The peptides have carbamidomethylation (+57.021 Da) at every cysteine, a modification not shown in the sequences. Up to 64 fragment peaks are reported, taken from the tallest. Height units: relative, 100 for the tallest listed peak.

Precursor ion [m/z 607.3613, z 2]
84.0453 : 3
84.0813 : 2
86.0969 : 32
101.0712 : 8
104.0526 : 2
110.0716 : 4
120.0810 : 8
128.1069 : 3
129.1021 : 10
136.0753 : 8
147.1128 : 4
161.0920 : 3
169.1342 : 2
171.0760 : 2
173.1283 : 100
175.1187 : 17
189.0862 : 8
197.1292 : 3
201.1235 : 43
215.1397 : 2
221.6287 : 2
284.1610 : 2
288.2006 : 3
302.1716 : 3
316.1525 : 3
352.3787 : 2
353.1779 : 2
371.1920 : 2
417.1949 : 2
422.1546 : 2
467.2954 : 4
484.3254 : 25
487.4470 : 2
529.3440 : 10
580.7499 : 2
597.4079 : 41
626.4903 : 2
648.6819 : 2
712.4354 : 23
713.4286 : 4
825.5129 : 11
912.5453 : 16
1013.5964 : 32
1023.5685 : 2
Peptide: TVTSLDLPVLR
Chance of being right: 0.99
Other candidates: nothing close
Modified residues: none; Formula: C54H96N14O17; Monoisotopic mass: 1212.7078 Da; Explained intensity: 81%; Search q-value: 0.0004; Measured neutral mass: 1212.708 Da
Peak assignments: 86.10 [Imm-L/I], 161.09 [int. TS-CO], 169.13 [int. PV-CO], 171.08 [int. TS-H2O], 173.13 [a2], 175.12 [y1], 189.09 [int. TS], 197.13 [int. PV], 201.12 [b2], 284.16 [b3-H2O], 288.20 [y2], 302.17 [b3], 316.15 [int. SLD], 371.19 [b4-H2O], 417.19 [int. TSLD], 467.30 [y4-NH3], 484.33 [y4], 597.41 [y5], 712.44 [y6], 825.51 [y7], 912.55 [y8], 1013.60 [y9]

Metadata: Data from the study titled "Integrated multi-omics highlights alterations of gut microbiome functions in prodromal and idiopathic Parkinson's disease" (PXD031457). Proteins were digested with trypsin. The data come from Q Exactive HF.